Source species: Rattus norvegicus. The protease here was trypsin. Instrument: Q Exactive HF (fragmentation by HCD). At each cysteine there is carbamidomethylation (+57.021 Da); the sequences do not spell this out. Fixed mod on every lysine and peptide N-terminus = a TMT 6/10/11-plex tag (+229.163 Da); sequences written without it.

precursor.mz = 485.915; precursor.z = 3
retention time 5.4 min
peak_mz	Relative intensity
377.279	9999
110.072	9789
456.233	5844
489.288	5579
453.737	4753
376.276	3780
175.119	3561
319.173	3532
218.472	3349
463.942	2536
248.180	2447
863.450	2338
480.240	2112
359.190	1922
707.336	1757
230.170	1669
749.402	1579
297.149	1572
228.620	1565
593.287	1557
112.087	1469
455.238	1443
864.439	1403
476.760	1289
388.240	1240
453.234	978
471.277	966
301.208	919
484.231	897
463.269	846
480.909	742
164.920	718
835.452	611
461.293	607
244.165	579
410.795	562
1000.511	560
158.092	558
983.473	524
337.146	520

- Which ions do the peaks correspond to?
  175.119 [y1 +R], 319.173 [y3 +GS], 456.233 [y4 +H], 228.620 [y4 2+], 593.287 [y5 +H], 297.149 [y5 2+], 707.336 [y6 +N], 484.231 [y8 2+ +PY], 301.208 [b1 +A], 388.240 [b2 +S], 489.288 [b3 +T], 749.402 [b5 +PY], 863.450 [b6 +N], 1000.511 [b7 +H], 158.092 [y1-NH3], 471.277 [b3-H2O], 983.473 [b7-NH3], 461.293 [a3], 835.452 [a6], 480.240 [precursor-NH3 3+], 110.072 [H immonium], 112.087 [R-NH3 immonium], 230.170 [whole tag]

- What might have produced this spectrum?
  ASTPYNHHGSR
Certainty: confident
Lower-ranked matches: -

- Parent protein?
  Cleavage and polyadenylation specificity factor subunit 7 (Cpsf7, Q5XI29), residues 304 to 314; number of other genes with the same peptide: 1.

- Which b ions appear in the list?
  b1, b2, b3, b5, b6 and b7.

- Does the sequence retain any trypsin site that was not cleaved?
  The peptide contains none.

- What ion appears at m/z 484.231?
  That peak, m/z 484.231, is y8 2+: the last 8 residues (PYNHHGSR), charge 2+.